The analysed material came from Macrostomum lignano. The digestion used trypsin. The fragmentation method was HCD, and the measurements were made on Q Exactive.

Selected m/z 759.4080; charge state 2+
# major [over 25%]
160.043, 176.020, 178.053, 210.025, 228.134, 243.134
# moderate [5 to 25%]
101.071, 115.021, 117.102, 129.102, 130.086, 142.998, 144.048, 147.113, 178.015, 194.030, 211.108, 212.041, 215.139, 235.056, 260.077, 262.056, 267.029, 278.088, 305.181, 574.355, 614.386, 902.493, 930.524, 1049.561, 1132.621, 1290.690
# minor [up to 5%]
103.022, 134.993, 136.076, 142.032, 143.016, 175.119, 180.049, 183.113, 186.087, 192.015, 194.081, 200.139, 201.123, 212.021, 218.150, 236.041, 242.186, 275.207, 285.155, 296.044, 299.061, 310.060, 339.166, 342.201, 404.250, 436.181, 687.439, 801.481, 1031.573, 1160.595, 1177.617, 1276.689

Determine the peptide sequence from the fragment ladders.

The precursor at m/z 759.4080 with charge 2+ has a neutral mass of 1516.801 Da.

y series read C-terminus first; origin at water plus a proton (19.018):
y1 147.113: +128.095 = K
y2 218.150: +71.037 = A
y3 305.181: +87.031 = S
y4 404.250: +99.069 = V
y6 574.355: +170.105 = a gap (could be A + V, or G + L/I, in either order)
y7 687.439: +113.084 = L/I
y8 801.481: +114.042 = N
y9 930.524: +129.043 = E
y10 1031.573: +101.049 = T
y11 1132.621: +101.048 = T
y13 1290.690: +158.069 = a gap (could be A + S, or G + T, in either order)
From the final y ion to the whole peptide (MH+): 227.12 = a gap (could be A + R, or L/I + N, or Q + V, in either order)

b ladder as read from the N-terminus, with a proton (1.007) as the base:
b2 228.134: +227.127 = a gap (could be A + R, or L/I + N, or Q + V, in either order)
b3 285.155: +57.021 = G

The complement of y 1132.621 lies 101.04 from b 285.155: T

Combined: [227.127 Da]GTTTENL[170.105 Da]VSAK. These steps give only the mass of each gap. L stands for leucine or isoleucine, which have the same mass.

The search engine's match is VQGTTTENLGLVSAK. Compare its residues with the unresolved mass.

The gap of 227.127 is VQ, calculated 227.127.
The gap of 170.105 is GL, calculated 170.106.
Whole peptide: calculated 1516.810 Da, measured 1516.801.

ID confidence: almost certain, 99%
Annotated peaks:
* 101.071 = imm. Q
* 129.102 = y1-H2O
* 130.086 = y1-NH3
* 147.113 = y1
* 200.139 = a2
* 201.123 = y2-NH3
* 211.108 = b2-NH3
* 218.150 = y2
* 228.134 = b2
* 285.155 = b3
* 305.181 = y3
* 404.250 = y4
* 574.355 = y6
* 687.439 = y7
* 801.481 = y8
* 930.524 = y9
* 1031.573 = y10
* 1132.621 = y11
* 1290.690 = y13